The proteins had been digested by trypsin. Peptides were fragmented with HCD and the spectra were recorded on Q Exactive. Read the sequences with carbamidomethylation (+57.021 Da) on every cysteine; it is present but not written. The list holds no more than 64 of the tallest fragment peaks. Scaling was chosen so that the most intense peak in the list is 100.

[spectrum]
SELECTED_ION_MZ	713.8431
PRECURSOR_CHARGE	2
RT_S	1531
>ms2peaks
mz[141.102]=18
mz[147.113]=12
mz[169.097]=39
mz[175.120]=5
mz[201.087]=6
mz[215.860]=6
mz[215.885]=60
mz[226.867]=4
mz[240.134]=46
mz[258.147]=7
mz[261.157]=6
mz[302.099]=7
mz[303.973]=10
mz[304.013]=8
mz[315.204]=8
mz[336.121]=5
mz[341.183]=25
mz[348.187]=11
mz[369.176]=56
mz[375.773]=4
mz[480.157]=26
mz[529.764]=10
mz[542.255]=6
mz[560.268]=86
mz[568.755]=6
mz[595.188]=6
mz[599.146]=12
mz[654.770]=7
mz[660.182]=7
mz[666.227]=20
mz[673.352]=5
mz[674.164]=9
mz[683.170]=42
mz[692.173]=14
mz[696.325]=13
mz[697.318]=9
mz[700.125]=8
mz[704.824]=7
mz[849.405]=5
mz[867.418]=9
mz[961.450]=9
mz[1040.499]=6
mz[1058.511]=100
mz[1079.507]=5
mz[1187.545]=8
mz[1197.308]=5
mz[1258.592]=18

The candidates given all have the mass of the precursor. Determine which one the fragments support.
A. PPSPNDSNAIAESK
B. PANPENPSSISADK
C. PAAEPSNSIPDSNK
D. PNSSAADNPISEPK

It's C: PAAEPSNSIPDSNK.

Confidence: 0.99
Matched peaks:
147.113: y1
261.157: y2
348.187: y3
560.268: y5
673.352: y6
961.450: y9
1058.511: y10
529.764: y10^2
1187.545: y11
1258.592: y12
169.097: b2
240.134: b3
369.176: b4
867.418: b9
1079.507: b11
542.255: y5-H2O
1040.499: y10-H2O
849.405: b9-H2O
141.102: a2
341.183: a4
201.087: internal-AE